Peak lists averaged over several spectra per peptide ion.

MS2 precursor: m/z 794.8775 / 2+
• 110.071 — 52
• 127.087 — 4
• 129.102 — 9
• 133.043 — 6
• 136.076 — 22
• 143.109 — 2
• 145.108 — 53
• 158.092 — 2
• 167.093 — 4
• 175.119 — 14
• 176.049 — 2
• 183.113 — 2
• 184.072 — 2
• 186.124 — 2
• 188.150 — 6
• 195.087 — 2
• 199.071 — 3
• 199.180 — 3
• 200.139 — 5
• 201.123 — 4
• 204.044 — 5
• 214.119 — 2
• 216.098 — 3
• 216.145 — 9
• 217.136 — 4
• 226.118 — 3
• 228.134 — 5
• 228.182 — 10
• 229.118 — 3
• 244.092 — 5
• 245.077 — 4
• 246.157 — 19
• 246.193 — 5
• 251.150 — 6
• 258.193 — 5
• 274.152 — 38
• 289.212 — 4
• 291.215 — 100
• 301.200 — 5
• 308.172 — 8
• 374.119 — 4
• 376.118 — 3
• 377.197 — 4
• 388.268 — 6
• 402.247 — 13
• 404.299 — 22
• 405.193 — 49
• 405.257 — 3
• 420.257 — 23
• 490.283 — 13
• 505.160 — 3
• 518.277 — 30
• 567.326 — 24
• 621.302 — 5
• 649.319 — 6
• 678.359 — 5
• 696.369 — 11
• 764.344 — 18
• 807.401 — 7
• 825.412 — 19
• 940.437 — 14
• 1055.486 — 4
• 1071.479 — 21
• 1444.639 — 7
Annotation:
291.215	y1 +K(itraq4)
420.257	y2 +E
567.326	y3 +F
696.369	y4 +E
825.412	y5 +E
940.437	y6 +D
1071.479	y7 +M
274.152	b1 +(itraq4)-E
405.193	b2 +M
518.277	b3 +I
649.319	b4 +M
764.344	b5 +D
402.247	y2-H2O
678.359	y4-H2O
807.401	y5-H2O
246.157	a1
377.197	a2
490.283	a3
245.077	internal DE
374.119	internal DEE
376.118	internal MDE
505.160	internal MDEE
145.108	cleaved tag
Sequence: (itraq4)-EMIMDEEFEK(itraq4) [confident]
Calculated mass: 1587.7404 Da | Cleavages seen: 9 of 9 | Order taken from the database: none

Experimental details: Material from Plasmodium falciparum was analysed. The data were collected using HCD fragmentation.